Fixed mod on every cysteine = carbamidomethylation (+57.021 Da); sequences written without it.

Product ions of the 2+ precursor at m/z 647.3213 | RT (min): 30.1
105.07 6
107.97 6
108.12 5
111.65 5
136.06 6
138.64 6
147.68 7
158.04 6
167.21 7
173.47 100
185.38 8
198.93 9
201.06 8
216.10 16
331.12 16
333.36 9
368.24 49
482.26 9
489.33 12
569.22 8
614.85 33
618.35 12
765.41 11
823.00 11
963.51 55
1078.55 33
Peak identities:
618.35	y5
765.41	y6 +F
963.51	y8 +PT
482.26	y8 2+
1078.55	y9 +D
216.10	b2 +SQ
331.12	b3 +D
Candidate: SQDPTFLETQK [fairly high, 90%]
Modifications: none; Chemical formula: C56H88N14O21; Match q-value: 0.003; Protein match: Alpha-aminoadipate reductase (lys1, B6JWU4); Position in protein: 619-629; Species: Schizosaccharomyces japonicus; Measured neutral mass: 1292.628 Da; Order not shown by the fragments: S1-Q2, P4-T5, L7-K11

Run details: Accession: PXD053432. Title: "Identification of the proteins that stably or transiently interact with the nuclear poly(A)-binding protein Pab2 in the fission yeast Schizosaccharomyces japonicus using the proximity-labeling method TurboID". Material from Schizosaccharomyces japonicus was analysed. Protease used: trypsin. Fragmentation by HCD; spectra measured on Orbitrap Fusion.